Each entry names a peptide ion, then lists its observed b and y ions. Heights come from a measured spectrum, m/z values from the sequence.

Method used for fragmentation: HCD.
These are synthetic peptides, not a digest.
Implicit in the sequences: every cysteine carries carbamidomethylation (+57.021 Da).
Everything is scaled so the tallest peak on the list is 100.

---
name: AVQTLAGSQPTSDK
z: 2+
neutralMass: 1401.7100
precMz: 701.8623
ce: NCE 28
productMz: [147.113, 171.113, 262.140, 299.171, 400.219, 513.303, 547.272, 584.340, 616.810, 762.363, 819.384, 890.421, 1003.505, 1104.553]
abundance: [14, 14, 4, 25, 18, 6, 38, 7, 11, 12, 68, 100, 23, 25]
ion: ["y1+", "b2+", "y2+", "b3+", "b4+", "b5+", "y5+", "b6+", "y12++", "y7+", "y8+", "y9+", "y10+", "y11+"]

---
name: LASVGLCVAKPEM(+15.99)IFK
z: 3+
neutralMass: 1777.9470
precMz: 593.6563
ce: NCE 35
productMz: [147.113, 185.128, 204.136, 272.160, 294.181, 407.265, 554.301, 619.817, 676.359, 704.870, 754.404, 780.396, 797.920, 833.439, 908.491, 979.528, 1078.597, 1238.627]
abundance: [83, 100, 13, 27, 55, 8, 6, 22, 23, 61, 14, 49, 36, 37, 18, 26, 18, 16]
ion: ["y1+", "b2+", "y3++", "b3+", "y2+", "y3+", "y4+", "y10++", "y11++", "y12++", "y13++", "y6+", "y14++", "y15++", "y7+", "y8+", "y9+", "y10+"]

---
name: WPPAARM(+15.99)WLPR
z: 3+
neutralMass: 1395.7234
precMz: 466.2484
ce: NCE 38
productMz: [175.119, 272.172, 284.139, 385.256, 473.258, 508.777, 557.303, 571.335, 605.829, 718.370]
abundance: [44, 33, 8, 11, 5, 22, 100, 17, 32, 3]
ion: ["y1+", "y2+", "b2+", "y3+", "y7++", "y8++", "y9++", "y4+", "y10++", "y5+"]

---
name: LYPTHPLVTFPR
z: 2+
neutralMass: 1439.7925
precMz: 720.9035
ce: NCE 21
productMz: [277.155, 483.780, 520.288, 582.830, 612.314, 664.362, 829.493, 921.519, 966.552, 1067.600, 1164.652]
abundance: [5, 4, 1, 100, 9, 6, 20, 1, 3, 1, 8]
ion: ["b2+", "y8++", "y4+", "y10++", "b5+", "y11++", "y7+", "b8+", "y8+", "y9+", "y10+"]

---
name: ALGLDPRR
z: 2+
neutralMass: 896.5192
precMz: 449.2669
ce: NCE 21
productMz: [175.119, 185.128, 242.150, 272.154, 328.696, 355.234, 357.206, 413.748, 428.273, 470.261, 543.300, 713.405, 723.415]
abundance: [12, 13, 7, 4, 1, 6, 14, 6, 100, 58, 6, 9, 8]
ion: ["y1+", "b2+", "b3+", "y4++", "y5++", "b4+", "y6++", "y7++", "y3+", "b5+", "y4+", "y6+", "b7+"]

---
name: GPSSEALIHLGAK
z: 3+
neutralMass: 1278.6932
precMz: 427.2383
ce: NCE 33
productMz: [147.113, 155.081, 218.150, 242.114, 263.161, 275.171, 319.703, 329.146, 376.245, 388.255, 411.763, 476.285, 519.801, 525.314, 563.317, 638.398, 751.482, 755.393, 822.520, 951.562, 1038.594]
abundance: [39, 69, 12, 12, 18, 38, 14, 5, 12, 58, 22, 9, 23, 100, 24, 93, 63, 4, 70, 25, 4]
ion: ["y1+", "b2+", "y2+", "b3+", "y5++", "y3+", "y6++", "b4+", "y7++", "y4+", "y8++", "y9++", "y10++", "y5+", "y11++", "y6+", "y7+", "b8+", "y8+", "y9+", "y10+"]

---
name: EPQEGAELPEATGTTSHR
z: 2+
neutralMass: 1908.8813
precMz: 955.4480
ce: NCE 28
productMz: [175.119, 227.103, 312.178, 355.161, 399.210, 484.204, 500.258, 528.757, 541.225, 601.305, 612.262, 658.327, 713.850, 741.305, 759.374, 778.371, 830.411, 842.400, 854.389, 890.927, 959.454, 1056.507, 1080.484, 1169.591, 1298.634, 1369.671, 1426.692, 1555.735]
abundance: [4, 1, 2, 4, 4, 2, 3, 2, 1, 1, 6, 7, 4, 8, 8, 3, 8, 7, 17, 12, 3, 100, 1, 22, 11, 4, 8, 2]
ion: ["y1+", "b2+", "y2+", "b3+", "y3+", "b4+", "y4+", "y10++", "b5+", "y5+", "b6+", "y6+", "y14++", "b7+", "y7+", "y15++", "y8+", "y16++", "b8+", "y17++", "y9+", "y10+", "b10+", "y11+", "y12+", "y13+", "y14+", "y15+"]

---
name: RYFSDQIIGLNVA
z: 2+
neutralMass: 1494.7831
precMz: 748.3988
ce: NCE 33
productMz: [189.123, 303.166, 320.172, 399.182, 416.250, 455.725, 467.240, 473.272, 512.267, 540.777, 554.272, 586.356, 597.319, 654.341, 669.299, 703.875, 797.358, 910.442, 1023.526, 1080.547, 1193.631, 1307.674]
abundance: [15, 8, 3, 10, 1, 21, 6, 1, 11, 25, 3, 3, 4, 3, 34, 23, 66, 100, 76, 84, 30, 40]
ion: ["y2+", "y3+", "b2+", "b6++", "y4+", "b7++", "b3+", "y5+", "b8++", "b9++", "b4+", "y6+", "b10++", "b11++", "b5+", "b12++", "b6+", "b7+", "b8+", "b9+", "b10+", "b11+"]

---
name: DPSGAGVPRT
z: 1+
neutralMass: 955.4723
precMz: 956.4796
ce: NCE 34
productMz: [213.087, 276.167, 300.119, 357.140, 373.219, 428.178, 472.288, 485.199, 529.309, 584.267, 600.346, 657.368, 744.400, 837.421, 841.453]
abundance: [1, 1, 1, 1, 5, 1, 1, 7, 1, 5, 1, 1, 1, 1, 100]
ion: ["b2+", "y2+", "b3+", "b4+", "y3+", "b5+", "y4+", "b6+", "y5+", "b7+", "y6+", "y7+", "y8+", "b9+", "y9+"]